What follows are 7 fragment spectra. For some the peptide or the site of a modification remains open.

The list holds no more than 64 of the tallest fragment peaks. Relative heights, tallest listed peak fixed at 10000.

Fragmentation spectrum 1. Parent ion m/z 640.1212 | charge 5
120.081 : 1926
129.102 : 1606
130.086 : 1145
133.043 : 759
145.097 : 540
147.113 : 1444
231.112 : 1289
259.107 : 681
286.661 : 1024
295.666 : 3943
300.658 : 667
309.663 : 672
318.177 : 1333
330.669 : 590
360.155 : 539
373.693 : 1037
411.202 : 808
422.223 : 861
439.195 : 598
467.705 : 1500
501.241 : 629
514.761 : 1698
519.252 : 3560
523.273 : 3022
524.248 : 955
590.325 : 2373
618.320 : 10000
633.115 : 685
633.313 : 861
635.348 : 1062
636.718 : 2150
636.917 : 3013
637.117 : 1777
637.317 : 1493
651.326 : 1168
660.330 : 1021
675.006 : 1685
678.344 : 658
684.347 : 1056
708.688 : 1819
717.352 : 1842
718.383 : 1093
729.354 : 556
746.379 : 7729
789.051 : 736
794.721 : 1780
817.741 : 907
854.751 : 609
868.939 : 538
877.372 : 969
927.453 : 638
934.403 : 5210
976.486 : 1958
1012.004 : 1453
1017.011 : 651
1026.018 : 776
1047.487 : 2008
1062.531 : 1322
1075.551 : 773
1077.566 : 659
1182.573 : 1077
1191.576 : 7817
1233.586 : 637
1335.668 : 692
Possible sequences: {"SSRTSVQPT(-18.01)FTASQYRALSVLGC(+57.02)GHTSSTK": "70%", "SSRTSVQPTFT(-18.01)ASQYRALSVLGC(+57.02)GHTSSTK": "15%"}
Peak assignments, taking the likeliest candidate:
120.081 : 1926 imm F
129.102 : 1606 y1-H2O
130.086 : 1145 y1-NH3
133.043 : 759 imm C(cam)
145.097 : 540 unassigned
147.113 : 1444 y1
231.112 : 1289 internal-T(-18.01)F
259.107 : 681 unassigned
286.661 : 1024 unassigned
295.666 : 3943 unassigned
300.658 : 667 b6-H2O²⁺
309.663 : 672 b6²⁺
318.177 : 1333 unassigned
330.669 : 590 y6²⁺
360.155 : 539 unassigned
373.693 : 1037 b7²⁺
411.202 : 808 unassigned
422.223 : 861 y4
439.195 : 598 y8²⁺
467.705 : 1500 y9²⁺
501.241 : 629 b5-H2O
514.761 : 1698 unassigned
519.252 : 3560 b5
523.273 : 3022 y5
524.248 : 955 y10²⁺
590.325 : 2373 a6
618.320 : 10000 b6
633.115 : 685 unassigned
633.313 : 861 unassigned
635.348 : 1062 unassigned
636.718 : 2150 prec-NH3⁵⁺
636.917 : 3013 prec-NH3⁵⁺ iso1
637.117 : 1777 prec-NH3⁵⁺ iso2
637.317 : 1493 prec-NH3⁵⁺ iso3
651.326 : 1168 y18³⁺
660.330 : 1021 y6
675.006 : 1685 y19³⁺
678.344 : 658 unassigned
684.347 : 1056 b19³⁺
708.688 : 1819 y20³⁺
717.352 : 1842 y7
718.383 : 1093 a7
729.354 : 556 b7-NH3
746.379 : 7729 b7
789.051 : 736 unassigned
794.721 : 1780 unassigned
817.741 : 907 y23³⁺
854.751 : 609 unassigned
868.939 : 538 y16²⁺
877.372 : 969 unassigned
927.453 : 638 unassigned
934.403 : 5210 y9
976.486 : 1958 y18²⁺
1012.004 : 1453 y19²⁺
1017.011 : 651 b19-H2O²⁺
1026.018 : 776 b19²⁺
1047.487 : 2008 y10
1062.531 : 1322 y20²⁺
1075.551 : 773 b20²⁺
1077.566 : 659 unassigned
1182.573 : 1077 unassigned
1191.576 : 7817 unassigned
1233.586 : 637 y12
1335.668 : 692 unassigned

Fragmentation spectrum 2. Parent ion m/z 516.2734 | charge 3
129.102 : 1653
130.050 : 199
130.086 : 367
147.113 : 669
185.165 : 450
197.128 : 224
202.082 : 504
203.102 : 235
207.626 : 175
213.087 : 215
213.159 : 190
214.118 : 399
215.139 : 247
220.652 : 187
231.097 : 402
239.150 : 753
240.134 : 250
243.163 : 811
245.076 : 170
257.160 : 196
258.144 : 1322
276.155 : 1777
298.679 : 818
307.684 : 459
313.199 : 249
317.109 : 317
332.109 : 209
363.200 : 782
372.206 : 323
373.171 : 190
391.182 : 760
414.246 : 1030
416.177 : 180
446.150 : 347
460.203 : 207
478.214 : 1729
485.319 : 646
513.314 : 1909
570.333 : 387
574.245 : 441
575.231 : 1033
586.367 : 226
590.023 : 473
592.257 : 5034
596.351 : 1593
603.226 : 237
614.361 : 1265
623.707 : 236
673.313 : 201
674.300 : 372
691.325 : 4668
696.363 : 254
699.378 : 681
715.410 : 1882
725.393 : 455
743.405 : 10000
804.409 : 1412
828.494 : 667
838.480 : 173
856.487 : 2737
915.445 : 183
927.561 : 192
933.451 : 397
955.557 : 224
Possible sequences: {"(+57.02)-VRTVTEIVNSDEK": "70%"}
Peak assignments:
129.102 : 1653 a1
130.050 : 199 unassigned
130.086 : 367 y1-NH3
147.113 : 669 y1
185.165 : 450 internal-IV-CO
197.128 : 224 unassigned
202.082 : 504 internal-NS
203.102 : 235 unassigned
207.626 : 175 b3²⁺
213.087 : 215 unassigned
213.159 : 190 internal-IV
214.118 : 399 internal-VN
215.139 : 247 unassigned
220.652 : 187 unassigned
231.097 : 402 y4-NH3²⁺
239.150 : 753 unassigned
240.134 : 250 unassigned
243.163 : 811 unassigned
245.076 : 170 internal-DE
257.160 : 196 b4²⁺
258.144 : 1322 y2-H2O
276.155 : 1777 y2
298.679 : 818 b5-H2O²⁺
307.684 : 459 b5²⁺
313.199 : 249 b2
317.109 : 317 internal-NSD
332.109 : 209 internal-SDE
363.200 : 782 b6-H2O²⁺
372.206 : 323 b6²⁺
373.171 : 190 y3-H2O
391.182 : 760 y3
414.246 : 1030 b3
416.177 : 180 internal-VNSD
446.150 : 347 internal-NSDE
460.203 : 207 y4-H2O
478.214 : 1729 y4
485.319 : 646 a4
513.314 : 1909 b4
570.333 : 387 unassigned
574.245 : 441 y5-H2O
575.231 : 1033 y5-NH3
586.367 : 226 a5
590.023 : 473 unassigned
592.257 : 5034 y5
596.351 : 1593 b5-H2O
603.226 : 237 unassigned
614.361 : 1265 b5
623.707 : 236 unassigned
673.313 : 201 y6-H2O
674.300 : 372 y6-NH3
691.325 : 4668 y6
696.363 : 254 unassigned
699.378 : 681 unassigned
715.410 : 1882 a6
725.393 : 455 b6-H2O
743.405 : 10000 b6
804.409 : 1412 y7
828.494 : 667 a7
838.480 : 173 b7-H2O
856.487 : 2737 b7
915.445 : 183 y8-H2O
927.561 : 192 a8
933.451 : 397 y8
955.557 : 224 b8

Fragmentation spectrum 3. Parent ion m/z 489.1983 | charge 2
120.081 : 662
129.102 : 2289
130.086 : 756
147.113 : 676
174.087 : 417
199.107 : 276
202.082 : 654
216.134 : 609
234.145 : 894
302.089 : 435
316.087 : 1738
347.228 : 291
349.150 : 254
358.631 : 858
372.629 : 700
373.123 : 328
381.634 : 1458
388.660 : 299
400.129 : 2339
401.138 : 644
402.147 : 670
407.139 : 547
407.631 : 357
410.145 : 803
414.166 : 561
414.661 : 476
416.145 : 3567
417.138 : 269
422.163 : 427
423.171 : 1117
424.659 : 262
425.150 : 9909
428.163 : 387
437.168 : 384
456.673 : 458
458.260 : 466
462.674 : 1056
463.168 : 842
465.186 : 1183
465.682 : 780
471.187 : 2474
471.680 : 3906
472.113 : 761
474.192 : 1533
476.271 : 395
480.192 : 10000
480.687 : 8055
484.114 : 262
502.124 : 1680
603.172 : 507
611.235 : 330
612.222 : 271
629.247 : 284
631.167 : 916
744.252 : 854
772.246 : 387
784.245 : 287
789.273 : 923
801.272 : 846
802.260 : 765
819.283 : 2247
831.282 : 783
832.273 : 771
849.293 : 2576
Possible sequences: {"NSFDELSK + a calcium ion in place of two protons (+37.947 Da) (site open)": "90%"}
Peak assignments:
120.081 : 662 imm F
129.102 : 2289 y1-H2O
130.086 : 756 y1-NH3
147.113 : 676 y1
174.087 : 417 a2
199.107 : 276 unassigned
202.082 : 654 b2
216.134 : 609 y2-H2O
234.145 : 894 y2
302.089 : 435 unassigned
316.087 : 1738 unassigned
347.228 : 291 y3
349.150 : 254 b3
358.631 : 858 unassigned
372.629 : 700 unassigned
373.123 : 328 unassigned
381.634 : 1458 unassigned
388.660 : 299 y6²⁺
400.129 : 2339 unassigned
401.138 : 644 unassigned
402.147 : 670 unassigned
407.139 : 547 unassigned
407.631 : 357 unassigned
410.145 : 803 unassigned
414.166 : 561 unassigned
414.661 : 476 unassigned
416.145 : 3567 unassigned
417.138 : 269 unassigned
422.163 : 427 unassigned
423.171 : 1117 y7-H2O²⁺
424.659 : 262 unassigned
425.150 : 9909 unassigned
428.163 : 387 unassigned
437.168 : 384 unassigned
456.673 : 458 unassigned
458.260 : 466 y4-H2O
462.674 : 1056 unassigned
463.168 : 842 unassigned
465.186 : 1183 unassigned
465.682 : 780 unassigned
471.187 : 2474 unassigned
471.680 : 3906 unassigned
472.113 : 761 unassigned
474.192 : 1533 unassigned
476.271 : 395 y4
480.192 : 10000 prec-H2O²⁺
480.687 : 8055 prec-NH3²⁺
484.114 : 262 b4-H2O
502.124 : 1680 b4
603.172 : 507 a5
611.235 : 330 y5-H2O
612.222 : 271 y5-NH3
629.247 : 284 y5
631.167 : 916 b5
744.252 : 854 b6
772.246 : 387 unassigned
784.245 : 287 unassigned
789.273 : 923 unassigned
801.272 : 846 unassigned
802.260 : 765 unassigned
819.283 : 2247 unassigned
831.282 : 783 b7
832.273 : 771 unassigned
849.293 : 2576 unassigned

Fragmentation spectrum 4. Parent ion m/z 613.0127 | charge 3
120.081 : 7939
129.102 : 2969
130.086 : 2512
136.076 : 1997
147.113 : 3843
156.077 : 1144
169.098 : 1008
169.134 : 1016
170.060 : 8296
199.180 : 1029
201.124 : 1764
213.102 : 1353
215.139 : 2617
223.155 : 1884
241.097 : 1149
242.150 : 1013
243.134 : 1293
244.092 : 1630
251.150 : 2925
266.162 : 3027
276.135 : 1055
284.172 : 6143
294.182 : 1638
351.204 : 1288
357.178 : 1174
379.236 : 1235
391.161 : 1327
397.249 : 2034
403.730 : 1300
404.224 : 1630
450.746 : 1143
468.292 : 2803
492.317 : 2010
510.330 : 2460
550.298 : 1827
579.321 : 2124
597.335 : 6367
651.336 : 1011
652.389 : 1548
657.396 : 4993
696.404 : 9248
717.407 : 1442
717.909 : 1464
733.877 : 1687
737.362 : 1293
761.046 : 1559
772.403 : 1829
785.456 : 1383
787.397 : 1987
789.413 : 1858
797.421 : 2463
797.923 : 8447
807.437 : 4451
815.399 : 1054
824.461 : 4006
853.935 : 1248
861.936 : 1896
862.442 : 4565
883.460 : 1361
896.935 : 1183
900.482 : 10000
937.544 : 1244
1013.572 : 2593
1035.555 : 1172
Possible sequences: {"LLT(-18.01)SLFQDLQVEALHK": "50%", "LLTS(-18.01)LFQDLQVEALHK": "35%"}
Peak assignments, taking the likeliest candidate:
120.081 : 7939 imm F
129.102 : 2969 y1-H2O
130.086 : 2512 y1-NH3
136.076 : 1997 unassigned
147.113 : 3843 y1
156.077 : 1144 unassigned
169.098 : 1008 unassigned
169.134 : 1016 unassigned
170.060 : 8296 unassigned
199.180 : 1029 a2
201.124 : 1764 internal-SL
213.102 : 1353 unassigned
215.139 : 2617 unassigned
223.155 : 1884 internal-LH-CO
241.097 : 1149 unassigned
242.150 : 1013 internal-LQ
243.134 : 1293 unassigned
244.092 : 1630 internal-QD
251.150 : 2925 internal-LH
266.162 : 3027 y2-H2O
276.135 : 1055 internal-FQ
284.172 : 6143 y2
294.182 : 1638 unassigned
351.204 : 1288 unassigned
357.178 : 1174 internal-QDL
379.236 : 1235 b4-H2O
391.161 : 1327 internal-FQD
397.249 : 2034 b4
403.730 : 1300 y7-H2O²⁺
404.224 : 1630 y7-NH3²⁺
450.746 : 1143 unassigned
468.292 : 2803 y4
492.317 : 2010 b5-H2O
510.330 : 2460 b5
550.298 : 1827 unassigned
579.321 : 2124 y5-H2O
597.335 : 6367 y5
651.336 : 1011 unassigned
652.389 : 1548 unassigned
657.396 : 4993 b6
696.404 : 9248 y6
717.407 : 1442 unassigned
717.909 : 1464 unassigned
733.877 : 1687 unassigned
737.362 : 1293 unassigned
761.046 : 1559 unassigned
772.403 : 1829 unassigned
785.456 : 1383 b7
787.397 : 1987 unassigned
789.413 : 1858 unassigned
797.421 : 2463 y14-NH3²⁺
797.923 : 8447 unassigned
807.437 : 4451 y7-NH3
815.399 : 1054 unassigned
824.461 : 4006 y7
853.935 : 1248 unassigned
861.936 : 1896 unassigned
862.442 : 4565 unassigned
883.460 : 1361 b8-NH3
896.935 : 1183 unassigned
900.482 : 10000 b8
937.544 : 1244 y8
1013.572 : 2593 b9
1035.555 : 1172 y9-NH3

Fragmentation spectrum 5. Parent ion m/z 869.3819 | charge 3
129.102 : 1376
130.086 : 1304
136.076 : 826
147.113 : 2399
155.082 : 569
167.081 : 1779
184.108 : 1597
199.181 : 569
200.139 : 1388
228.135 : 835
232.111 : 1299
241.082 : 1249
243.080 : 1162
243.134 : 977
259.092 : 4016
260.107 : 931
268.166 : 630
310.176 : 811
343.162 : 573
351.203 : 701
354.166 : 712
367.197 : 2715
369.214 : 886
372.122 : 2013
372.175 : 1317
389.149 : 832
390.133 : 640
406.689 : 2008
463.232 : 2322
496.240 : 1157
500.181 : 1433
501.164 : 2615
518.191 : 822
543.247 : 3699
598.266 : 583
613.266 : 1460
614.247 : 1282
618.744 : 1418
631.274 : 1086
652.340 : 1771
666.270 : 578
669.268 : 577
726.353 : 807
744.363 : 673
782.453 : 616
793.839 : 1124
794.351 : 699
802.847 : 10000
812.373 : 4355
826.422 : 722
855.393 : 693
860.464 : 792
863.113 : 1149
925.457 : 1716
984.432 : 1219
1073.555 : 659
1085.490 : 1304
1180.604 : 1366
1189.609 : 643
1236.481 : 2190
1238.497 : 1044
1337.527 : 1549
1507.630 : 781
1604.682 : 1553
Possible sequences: {"QMEELIEEPGLTC(+47.98)C(+57.02)IC(+57.02)REGYK": "90%"}
Peak assignments:
129.102 : 1376 y1-H2O
130.086 : 1304 y1-NH3
136.076 : 826 imm Y
147.113 : 2399 y1
155.082 : 569 internal-PG
167.081 : 1779 unassigned
184.108 : 1597 unassigned
199.181 : 569 unassigned
200.139 : 1388 unassigned
228.135 : 835 unassigned
232.111 : 1299 a2
241.082 : 1249 internal-EE-H2O
243.080 : 1162 b2-NH3
243.134 : 977 internal-EL
259.092 : 4016 internal-EE
260.107 : 931 b2
268.166 : 630 internal-PGL
310.176 : 811 y2
343.162 : 573 unassigned
351.203 : 701 unassigned
354.166 : 712 internal-EEL-H2O
367.197 : 2715 y3
369.214 : 886 internal-PGLT
372.122 : 2013 b3-NH3
372.175 : 1317 internal-EEL
389.149 : 832 b3
390.133 : 640 internal-MEE
406.689 : 2008 y6²⁺
463.232 : 2322 y7²⁺
496.240 : 1157 y4
500.181 : 1433 b4-H2O
501.164 : 2615 b4-NH3
518.191 : 822 b4
543.247 : 3699 y8²⁺
598.266 : 583 unassigned
613.266 : 1460 b5-H2O
614.247 : 1282 b5-NH3
618.744 : 1418 y9²⁺
631.274 : 1086 b5
652.340 : 1771 y5
666.270 : 578 unassigned
669.268 : 577 y10²⁺
726.353 : 807 b6-H2O
744.363 : 673 b6
782.453 : 616 unassigned
793.839 : 1124 y13-H2O²⁺
794.351 : 699 unassigned
802.847 : 10000 y13²⁺
812.373 : 4355 y6
826.422 : 722 unassigned
855.393 : 693 b7-H2O
860.464 : 792 unassigned
863.113 : 1149 unassigned
925.457 : 1716 y7
984.432 : 1219 b8-H2O
1073.555 : 659 unassigned
1085.490 : 1304 y8
1180.604 : 1366 unassigned
1189.609 : 643 unassigned
1236.481 : 2190 y9
1238.497 : 1044 unassigned
1337.527 : 1549 y10
1507.630 : 781 y12
1604.682 : 1553 y13

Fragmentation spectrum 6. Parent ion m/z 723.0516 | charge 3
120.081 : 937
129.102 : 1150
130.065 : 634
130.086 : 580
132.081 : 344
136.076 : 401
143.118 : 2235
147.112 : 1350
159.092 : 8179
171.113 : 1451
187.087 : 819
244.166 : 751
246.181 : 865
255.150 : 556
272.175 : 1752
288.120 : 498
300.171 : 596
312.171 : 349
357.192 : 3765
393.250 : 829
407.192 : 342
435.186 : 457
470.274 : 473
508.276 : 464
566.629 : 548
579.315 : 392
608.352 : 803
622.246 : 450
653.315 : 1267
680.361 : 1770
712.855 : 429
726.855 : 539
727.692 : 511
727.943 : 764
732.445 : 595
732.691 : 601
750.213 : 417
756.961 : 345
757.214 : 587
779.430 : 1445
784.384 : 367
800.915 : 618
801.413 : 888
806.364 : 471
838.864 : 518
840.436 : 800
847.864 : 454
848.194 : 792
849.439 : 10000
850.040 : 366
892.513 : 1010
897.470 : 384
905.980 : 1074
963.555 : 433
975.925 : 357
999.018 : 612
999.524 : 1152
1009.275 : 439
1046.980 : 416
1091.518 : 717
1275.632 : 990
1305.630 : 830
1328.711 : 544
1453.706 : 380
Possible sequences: {"AVWLPGSQTELAIVTADFVK + a sodium ion in place of a proton (+21.982 Da) (site open)": "90%"}
Peak assignments:
120.081 : 937 imm F
129.102 : 1150 y1-H2O
130.065 : 634 unassigned
130.086 : 580 y1-NH3
132.081 : 344 unassigned
136.076 : 401 unassigned
143.118 : 2235 a2
147.112 : 1350 y1
159.092 : 8179 imm W
171.113 : 1451 b2
187.087 : 819 unassigned
244.166 : 751 unassigned
246.181 : 865 y2
255.150 : 556 unassigned
272.175 : 1752 internal-WL-CO
288.120 : 498 internal-TAD
300.171 : 596 internal-WL
312.171 : 349 unassigned
357.192 : 3765 b3
393.250 : 829 y3
407.192 : 342 unassigned
435.186 : 457 internal-TADF
470.274 : 473 b4
508.276 : 464 y4
566.629 : 548 unassigned
579.315 : 392 y5
608.352 : 803 unassigned
622.246 : 450 internal-PGSQTE(+21.98)
653.315 : 1267 unassigned
680.361 : 1770 y6
712.855 : 429 unassigned
726.855 : 539 unassigned
727.692 : 511 unassigned
727.943 : 764 unassigned
732.445 : 595 unassigned
732.691 : 601 unassigned
750.213 : 417 unassigned
756.961 : 345 unassigned
757.214 : 587 unassigned
779.430 : 1445 y7
784.384 : 367 unassigned
800.915 : 618 y15²⁺
801.413 : 888 y15²⁺ iso1
806.364 : 471 unassigned
838.864 : 518 unassigned
840.436 : 800 y16-H2O²⁺
847.864 : 454 unassigned
848.194 : 792 unassigned
849.439 : 10000 y16²⁺
850.040 : 366 unassigned
892.513 : 1010 y8
897.470 : 384 y17-NH3²⁺
905.980 : 1074 y17²⁺
963.555 : 433 y9
975.925 : 357 unassigned
999.018 : 612 y18²⁺
999.524 : 1152 y18²⁺ iso1
1009.275 : 439 unassigned
1046.980 : 416 unassigned
1091.518 : 717 b10
1275.632 : 990 b12
1305.630 : 830 unassigned
1328.711 : 544 y12
1453.706 : 380 unassigned

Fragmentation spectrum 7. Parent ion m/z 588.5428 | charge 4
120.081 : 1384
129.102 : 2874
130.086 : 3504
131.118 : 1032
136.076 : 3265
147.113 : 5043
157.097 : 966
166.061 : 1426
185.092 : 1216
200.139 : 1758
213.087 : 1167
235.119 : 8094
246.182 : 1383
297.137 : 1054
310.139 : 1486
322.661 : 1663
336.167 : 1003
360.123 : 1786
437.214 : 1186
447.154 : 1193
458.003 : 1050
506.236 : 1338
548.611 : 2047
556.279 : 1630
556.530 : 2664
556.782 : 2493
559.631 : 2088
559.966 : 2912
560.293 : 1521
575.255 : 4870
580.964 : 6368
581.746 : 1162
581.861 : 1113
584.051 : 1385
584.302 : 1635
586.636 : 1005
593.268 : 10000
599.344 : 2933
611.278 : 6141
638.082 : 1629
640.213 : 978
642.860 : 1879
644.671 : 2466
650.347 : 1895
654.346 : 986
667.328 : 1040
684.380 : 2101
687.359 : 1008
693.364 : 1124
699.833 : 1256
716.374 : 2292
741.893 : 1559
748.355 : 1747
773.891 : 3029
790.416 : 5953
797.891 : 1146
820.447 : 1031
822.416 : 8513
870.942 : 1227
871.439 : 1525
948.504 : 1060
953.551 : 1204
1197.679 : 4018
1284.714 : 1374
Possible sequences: {"PHTTSSPPDM(+15.99)SPFFLRQYVK": "99%"}
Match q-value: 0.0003
Peak assignments:
120.081 : 1384 imm F
129.102 : 2874 y1-H2O
130.086 : 3504 y1-NH3
131.118 : 1032 unassigned
136.076 : 3265 imm Y
147.113 : 5043 y1
157.097 : 966 internal-SP-CO
166.061 : 1426 unassigned
185.092 : 1216 internal-SP
200.139 : 1758 unassigned
213.087 : 1167 internal-PD
235.119 : 8094 b2
246.182 : 1383 y2
297.137 : 1054 b6-H2O²⁺
310.139 : 1486 internal-PPD
322.661 : 1663 unassigned
336.167 : 1003 b3
360.123 : 1786 internal-PDM(+15.99)
437.214 : 1186 b4
447.154 : 1193 internal-PDM(+15.99)S
458.003 : 1050 unassigned
506.236 : 1338 b5-H2O
548.611 : 2047 y13³⁺
556.279 : 1630 unassigned
556.530 : 2664 unassigned
556.782 : 2493 unassigned
559.631 : 2088 unassigned
559.966 : 2912 unassigned
560.293 : 1521 unassigned
575.255 : 4870 unassigned
580.964 : 6368 y14³⁺
581.746 : 1162 unassigned
581.861 : 1113 unassigned
584.051 : 1385 unassigned
584.302 : 1635 unassigned
586.636 : 1005 unassigned
593.268 : 10000 b6-H2O
599.344 : 2933 y9²⁺
611.278 : 6141 b6
638.082 : 1629 unassigned
640.213 : 978 unassigned
642.860 : 1879 y10²⁺
644.671 : 2466 unassigned
650.347 : 1895 unassigned
654.346 : 986 unassigned
667.328 : 1040 unassigned
684.380 : 2101 y11-CH4SO²⁺
687.359 : 1008 unassigned
693.364 : 1124 unassigned
699.833 : 1256 unassigned
716.374 : 2292 y11²⁺
741.893 : 1559 y12-CH4SO²⁺
748.355 : 1747 unassigned
773.891 : 3029 y12²⁺
790.416 : 5953 y13-CH4SO²⁺
797.891 : 1146 unassigned
820.447 : 1031 unassigned
822.416 : 8513 y13²⁺
870.942 : 1227 y14²⁺
871.439 : 1525 y14²⁺ iso1
948.504 : 1060 unassigned
953.551 : 1204 y7
1197.679 : 4018 y9
1284.714 : 1374 y10

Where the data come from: Digest: trypsin. Instrument and fragmentation method: Orbitrap Exploris 480, HCD.